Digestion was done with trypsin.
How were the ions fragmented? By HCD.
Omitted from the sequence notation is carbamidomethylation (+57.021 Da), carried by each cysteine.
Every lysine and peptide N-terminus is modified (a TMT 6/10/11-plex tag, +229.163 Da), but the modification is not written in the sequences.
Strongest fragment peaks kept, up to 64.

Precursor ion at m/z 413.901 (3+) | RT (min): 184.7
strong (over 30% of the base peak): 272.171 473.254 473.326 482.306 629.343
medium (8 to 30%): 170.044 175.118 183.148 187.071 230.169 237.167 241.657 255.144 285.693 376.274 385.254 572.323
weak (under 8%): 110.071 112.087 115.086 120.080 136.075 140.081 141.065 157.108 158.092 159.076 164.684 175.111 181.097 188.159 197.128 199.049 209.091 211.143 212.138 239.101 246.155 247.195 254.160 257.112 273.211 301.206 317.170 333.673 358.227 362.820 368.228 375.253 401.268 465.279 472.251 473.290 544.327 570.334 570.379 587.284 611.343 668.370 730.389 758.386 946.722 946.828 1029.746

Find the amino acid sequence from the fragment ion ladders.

The precursor has m/z 413.901 and charge 3+, which gives a neutral mass of 1238.681 Da.

y-ion series, C-terminus onward, starting at 19.018 (water plus a proton):
y1 175.118: +156.100 = R
y2 272.171: +97.053 = P
y3 385.254: +113.083 = L/I
y4 482.306: +97.052 = P
y5 611.343: +129.037 = E
y6 668.370: +57.027 = G
Delta mass, final y ion to intact peptide (MH+): 571.32 = an unread stretch

b ladder from the N-terminus, baseline proton = 1.007:
b1 301.206: +300.199 = A with the terminal +229.16
b2 358.227: +57.021 = G
b3 473.254: +115.027 = D
b4 572.323: +99.069 = V
b5 629.343: +57.020 = G
b6 758.386: +129.043 = E

The matched peptide is AGDVGEPIPR, calculated mass 1238.682 Da. The mass differences alone cannot distinguish L from I.

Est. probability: 0.99
Peak identities: 175.118 (y1) | 272.171 (y2) | 385.254 (y3) | 482.306 (y4) | 241.657 (y4++) | 611.343 (y5) | 668.370 (y6) | 301.206 (b1) | 358.227 (b2) | 473.254 (b3) | 572.323 (b4) | 629.343 (b5) | 758.386 (b6) | 157.108 (y1-H2O) | 158.092 (y1-NH3) | 254.160 (y2-H2O) | 255.144 (y2-NH3) | 368.228 (y3-NH3) | 465.279 (y4-NH3) | 273.211 (a1) | 544.327 (a4) | 730.389 (a6) | 159.076 (GE-CO internal) | 183.148 (PI-CO internal) | 187.071 (GE internal) | 211.143 (PI internal) | 112.087 (immonium R-NH3) | 230.169 (tag ion)